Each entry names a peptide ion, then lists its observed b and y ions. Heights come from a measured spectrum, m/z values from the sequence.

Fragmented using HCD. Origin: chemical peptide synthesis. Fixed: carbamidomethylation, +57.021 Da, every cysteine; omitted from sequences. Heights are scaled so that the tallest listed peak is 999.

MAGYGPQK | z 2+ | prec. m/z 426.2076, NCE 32
147.113 102 y1
203.085 339 b2
260.106 136 b3
275.171 42 y2
296.658 16 y5(2+)
372.224 411 y3
429.246 698 y4
480.191 16 b5
592.309 202 y5
649.330 965 y6
720.367 999 y7

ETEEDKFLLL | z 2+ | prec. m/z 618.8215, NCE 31
132.102 926 y1
231.098 407 b2
245.186 864 y2
732.305 216 b6
879.373 530 b7
992.457 999 b8

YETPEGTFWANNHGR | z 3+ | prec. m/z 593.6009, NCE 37
175.119 220 y1
232.140 328 y2
293.113 884 b2
299.146 47 y5(2+)
369.199 187 y3
394.161 56 b3
427.704 71 y7(2+)
483.242 273 y4
501.239 59 y8(2+)
580.273 263 y10(2+)
597.285 609 y5
644.794 62 y11(2+)
668.322 999 y6
693.321 261 y12(2+)
743.845 61 y13(2+)
854.402 829 y7
1001.470 449 y8
1102.518 116 y9
1159.539 427 y10
1288.582 227 y11

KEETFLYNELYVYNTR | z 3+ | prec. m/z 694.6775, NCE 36
175.119 200 y1
258.145 45 b2
276.167 38 y2
387.187 50 b3
390.210 152 y3
553.273 604 y4
635.304 153 b5
652.341 583 y5
748.388 308 b6
815.405 999 y6
911.451 154 b7
928.489 188 y7
1025.494 52 b8
1057.531 42 y8
1154.536 108 b9

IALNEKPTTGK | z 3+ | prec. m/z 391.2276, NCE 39
147.113 645 y1
185.128 287 b2
204.134 319 y2
305.182 266 y3
406.230 124 y4
412.255 88 b4
503.282 999 y5
631.377 145 y6
760.420 100 y7
874.463 103 y8

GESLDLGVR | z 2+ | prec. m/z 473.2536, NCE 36
175.119 272 y1
187.071 492 b2
274.103 137 b3
274.187 40 y2
331.209 336 y3
387.187 4 b4
444.293 999 y4
502.214 3 b5
559.320 855 y5
672.404 195 y6
759.436 609 y7

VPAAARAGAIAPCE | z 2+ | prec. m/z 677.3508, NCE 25
148.060 57 y1
197.128 24 b2
268.166 18 b3
308.091 76 y2
339.203 9 b4
405.144 999 y3
439.764 10 b10(2+)
475.283 60 b11(2+)
476.181 236 y4
523.809 22 b12(2+)
566.341 16 b6
589.265 6 y5
603.824 62 b13(2+)
627.817 135 y13(2+)
637.378 8 b7
694.399 15 b8
765.437 33 b9
878.521 227 b10
944.462 14 y9
949.558 849 b11
1015.499 25 y10
1086.536 29 y11
1157.573 51 y12
1206.641 14 b13
1254.626 10 y13

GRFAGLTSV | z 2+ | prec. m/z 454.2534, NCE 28
118.086 838 y1
205.118 999 y2
301.674 48 b6(2+)
306.166 71 y3
352.198 48 b7(2+)
432.235 40 b4
489.257 160 b5
602.341 623 b6
703.389 732 b7
790.421 531 b8

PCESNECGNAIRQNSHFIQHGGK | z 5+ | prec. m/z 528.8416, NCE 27
147.113 18 y1
199.611 10 y4(2+)
204.134 23 y2
258.091 58 b2
261.156 37 y3
387.133 99 b3
393.716 16 y7(2+)
398.215 20 y4
462.246 29 y8(2+)
470.245 29 y12(3+)
474.165 100 b4
507.939 38 y13(3+)
531.618 102 y14(3+)
569.633 144 y15(3+)
588.208 145 b5
588.640 999 y16(3+)
639.357 38 y6
641.983 595 y17(3+)
684.998 137 y18(3+)
717.251 132 b6
786.426 40 y7

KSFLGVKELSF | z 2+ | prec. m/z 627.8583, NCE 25
166.086 868 y1
216.134 220 b2
253.118 999 y2
363.203 116 b3
366.202 114 y3
445.261 104 b8(2+)
476.287 604 b4
495.245 96 y4
501.803 470 b9(2+)
533.308 80 b5
545.319 858 b10(2+)
623.340 526 y5
632.377 934 b6
722.408 165 y6
760.472 226 b7
779.430 751 y7
889.514 264 b8
892.514 326 y8
1002.598 815 b9
1039.582 529 y9
1126.614 924 y10